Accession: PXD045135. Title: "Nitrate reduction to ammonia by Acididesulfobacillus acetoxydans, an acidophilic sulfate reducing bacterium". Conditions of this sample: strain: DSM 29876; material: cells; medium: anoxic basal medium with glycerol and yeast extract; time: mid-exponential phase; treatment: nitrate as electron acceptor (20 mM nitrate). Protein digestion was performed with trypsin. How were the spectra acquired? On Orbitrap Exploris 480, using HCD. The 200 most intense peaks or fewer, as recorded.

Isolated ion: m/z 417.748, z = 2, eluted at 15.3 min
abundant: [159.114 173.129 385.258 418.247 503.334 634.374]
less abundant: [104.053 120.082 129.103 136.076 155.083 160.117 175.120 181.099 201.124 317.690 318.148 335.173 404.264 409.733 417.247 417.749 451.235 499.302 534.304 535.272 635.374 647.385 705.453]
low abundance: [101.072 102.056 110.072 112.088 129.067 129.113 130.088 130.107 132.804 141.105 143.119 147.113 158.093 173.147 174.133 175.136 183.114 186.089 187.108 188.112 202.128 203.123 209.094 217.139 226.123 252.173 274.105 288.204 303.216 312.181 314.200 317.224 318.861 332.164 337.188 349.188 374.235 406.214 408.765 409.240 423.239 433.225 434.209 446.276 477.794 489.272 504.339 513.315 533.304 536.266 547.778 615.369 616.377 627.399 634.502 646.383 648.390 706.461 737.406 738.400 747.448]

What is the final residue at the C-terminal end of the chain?
Arginine, R.

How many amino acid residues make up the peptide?
Peptide length = 7 residues.

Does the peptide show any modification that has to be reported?
Modifications to report: none.

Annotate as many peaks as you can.
y1 +R (175.12), y2 +K (303.22), y3 +T (404.26), y4 +V (503.33), y4^2 (252.17), y5 +M (634.37), y5^2 (317.69), y6 +L (747.45), y6^2 (374.24), b2 +SL (201.12), b3 +M (332.16), y1-17 (158.09), b2-18 (183.11), a2 (173.13), parent-17^2 (409.24), parent^2 (417.75), imm(M) (104.05), imm(R-17) (112.09), imm(R) (129.11), a2 13C (174.13), b2 13C (202.13), y4 13C (504.34), y5 13C (635.37)

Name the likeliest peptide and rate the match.
SLMVTKR 0.99